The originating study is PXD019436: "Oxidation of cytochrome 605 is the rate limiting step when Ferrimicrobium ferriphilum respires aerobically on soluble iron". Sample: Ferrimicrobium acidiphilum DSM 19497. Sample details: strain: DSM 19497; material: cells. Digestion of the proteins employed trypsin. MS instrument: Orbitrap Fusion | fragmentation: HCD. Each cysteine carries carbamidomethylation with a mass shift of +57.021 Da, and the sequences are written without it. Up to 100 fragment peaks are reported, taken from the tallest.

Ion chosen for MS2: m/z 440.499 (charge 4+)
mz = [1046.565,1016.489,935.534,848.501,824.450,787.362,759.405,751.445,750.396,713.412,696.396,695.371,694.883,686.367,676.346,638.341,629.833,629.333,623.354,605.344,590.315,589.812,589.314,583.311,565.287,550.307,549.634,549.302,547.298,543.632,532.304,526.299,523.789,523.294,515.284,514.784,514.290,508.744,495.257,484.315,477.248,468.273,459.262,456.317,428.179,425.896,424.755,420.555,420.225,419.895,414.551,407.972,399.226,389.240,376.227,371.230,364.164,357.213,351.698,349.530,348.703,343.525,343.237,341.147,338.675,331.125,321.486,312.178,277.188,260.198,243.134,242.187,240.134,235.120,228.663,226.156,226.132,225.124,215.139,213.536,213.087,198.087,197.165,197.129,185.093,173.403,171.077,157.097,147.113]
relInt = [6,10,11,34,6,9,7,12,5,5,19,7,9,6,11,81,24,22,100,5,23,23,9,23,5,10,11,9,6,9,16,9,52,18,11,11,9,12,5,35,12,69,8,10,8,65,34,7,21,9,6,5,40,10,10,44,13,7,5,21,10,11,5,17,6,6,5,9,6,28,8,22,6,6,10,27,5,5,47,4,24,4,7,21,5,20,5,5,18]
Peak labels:
y1: 147.113
y2: 260.198
y3: 389.240
y4: 526.299
y5: 623.354
y5^2+: 312.178
y6: 751.445
y6^2+: 376.227
y7: 848.501
y7^2+: 424.755
y8: 935.534
y8^2+: 468.273
y9^2+: 532.304
y10^2+: 589.812
y11^2+: 638.341
y11^3+: 425.896
y12^2+: 694.883
y13^2+: 759.405
y14^3+: 549.302
b2: 242.187
b3: 371.230
b4: 484.315
b6: 696.396
b6^2+: 348.703
b7: 824.450
b13^2+: 750.396
y5-18: 605.344
y8-18^2+: 459.262
y9-17: 1046.565
y9-18^2+: 523.294
y9-17^2+: 523.789
y11-18^2+: 629.333
y11-17^2+: 629.833
y12-17^2+: 686.367
a3: 343.237
a4: 456.317
internal SP-28: 157.097
internal SP: 185.093
internal PD: 213.087
internal EL-28: 215.139
internal EL-18: 225.124
internal PK: 226.156
internal PH: 235.120
internal EL: 243.134
internal DQS: 331.125
internal PDQ: 341.147
internal PHE: 364.164
internal PDQS: 428.179
internal PHEI: 477.248
internal PKPHE: 589.314
y14^3+ 13C: 549.634
y10^2+ 13C: 590.315
Suggested sequence: LKELPDQSPKPHEIK - 99%
Modified residues: none; Calculated mass: 1757.9676 Da; Share of listed intensity explained: 74%; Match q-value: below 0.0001; Species: Ferrimicrobium acidiphilum; Measured neutral mass: 1757.967 Da; Peptide ends: one end was not made by the enzyme